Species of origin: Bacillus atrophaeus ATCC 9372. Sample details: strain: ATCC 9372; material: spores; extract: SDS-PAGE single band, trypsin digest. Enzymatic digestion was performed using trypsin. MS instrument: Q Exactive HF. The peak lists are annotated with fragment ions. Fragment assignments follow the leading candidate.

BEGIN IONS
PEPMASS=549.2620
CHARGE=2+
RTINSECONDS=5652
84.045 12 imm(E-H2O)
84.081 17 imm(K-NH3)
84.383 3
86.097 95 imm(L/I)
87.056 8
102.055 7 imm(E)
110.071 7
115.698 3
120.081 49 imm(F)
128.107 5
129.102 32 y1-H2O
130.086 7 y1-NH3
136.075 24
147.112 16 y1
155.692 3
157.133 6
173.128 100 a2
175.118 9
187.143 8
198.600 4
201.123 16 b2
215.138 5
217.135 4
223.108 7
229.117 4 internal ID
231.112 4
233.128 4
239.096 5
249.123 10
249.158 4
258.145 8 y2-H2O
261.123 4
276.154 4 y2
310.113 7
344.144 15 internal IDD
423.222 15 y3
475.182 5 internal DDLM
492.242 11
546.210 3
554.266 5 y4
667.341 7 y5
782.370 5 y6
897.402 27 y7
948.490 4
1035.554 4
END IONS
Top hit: SIDDLMFEK (99%)
PTMs: none
Molecular formula: C48H76N10O17S
Mass error: -1.5 ppm
Species: Bacillus atrophaeus
Stretches of unproven order: S1-I2